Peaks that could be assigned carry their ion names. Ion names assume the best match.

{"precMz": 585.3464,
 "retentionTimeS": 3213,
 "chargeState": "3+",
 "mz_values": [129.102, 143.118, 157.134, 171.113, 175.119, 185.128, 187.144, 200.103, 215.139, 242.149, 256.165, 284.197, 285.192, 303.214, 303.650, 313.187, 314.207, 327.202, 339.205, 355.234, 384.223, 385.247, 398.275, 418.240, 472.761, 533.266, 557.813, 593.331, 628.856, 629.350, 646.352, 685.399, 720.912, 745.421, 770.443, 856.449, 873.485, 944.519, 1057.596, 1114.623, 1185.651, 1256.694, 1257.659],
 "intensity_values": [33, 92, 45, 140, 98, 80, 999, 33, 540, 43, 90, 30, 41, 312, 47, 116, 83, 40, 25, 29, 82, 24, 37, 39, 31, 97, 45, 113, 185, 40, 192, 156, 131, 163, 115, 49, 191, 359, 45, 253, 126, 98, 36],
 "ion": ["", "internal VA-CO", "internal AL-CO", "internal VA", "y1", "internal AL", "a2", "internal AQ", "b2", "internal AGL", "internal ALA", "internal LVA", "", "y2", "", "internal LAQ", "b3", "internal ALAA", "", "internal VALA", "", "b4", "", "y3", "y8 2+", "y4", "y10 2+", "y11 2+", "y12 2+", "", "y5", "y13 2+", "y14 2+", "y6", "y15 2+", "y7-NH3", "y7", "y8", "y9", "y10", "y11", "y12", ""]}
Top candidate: TLVALAAGLAQVLDDKR - secure, 99%
Modifications: none | Calculated mass: 1753.0098 Da | Explained intensity: 94% | Bonds covered: 15 of 16 | Order taken from the database: T1-L2

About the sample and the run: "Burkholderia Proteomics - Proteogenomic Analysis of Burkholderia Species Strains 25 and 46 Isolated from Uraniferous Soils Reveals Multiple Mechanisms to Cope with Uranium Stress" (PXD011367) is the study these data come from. Species of origin: Burkholderia sp. H5.7(2011). Proteins were subjected to digestion with trypsin. The instrument in this experiment was Q Exactive.